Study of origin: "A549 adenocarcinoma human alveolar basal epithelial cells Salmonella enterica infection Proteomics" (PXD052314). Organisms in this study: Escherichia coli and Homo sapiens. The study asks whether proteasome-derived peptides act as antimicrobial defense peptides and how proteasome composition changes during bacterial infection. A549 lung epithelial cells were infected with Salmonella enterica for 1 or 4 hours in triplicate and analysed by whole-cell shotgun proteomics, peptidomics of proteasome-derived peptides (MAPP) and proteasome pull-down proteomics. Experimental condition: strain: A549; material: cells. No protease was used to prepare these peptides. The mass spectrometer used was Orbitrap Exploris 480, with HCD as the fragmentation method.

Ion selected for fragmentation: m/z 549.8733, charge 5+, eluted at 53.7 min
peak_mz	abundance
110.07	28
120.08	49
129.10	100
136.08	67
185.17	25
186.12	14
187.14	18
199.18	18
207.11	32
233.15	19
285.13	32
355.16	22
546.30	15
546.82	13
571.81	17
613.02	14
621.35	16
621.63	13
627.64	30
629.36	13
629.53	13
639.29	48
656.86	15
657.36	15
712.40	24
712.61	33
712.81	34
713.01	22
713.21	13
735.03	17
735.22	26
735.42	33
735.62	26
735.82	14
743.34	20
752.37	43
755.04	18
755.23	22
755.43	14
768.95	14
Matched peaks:
  233.15 y2
  627.64 y17(3+)
  285.13 b2
  639.29 b5
  752.37 b6
  355.16 int(PEQ)
  110.07 immonium H
  120.08 immonium F
  136.08 immonium Y
Leading candidate: FHPEQLITGKEDAANNYARGHYTI
Assignment confidence: uncertain
Competing matches: none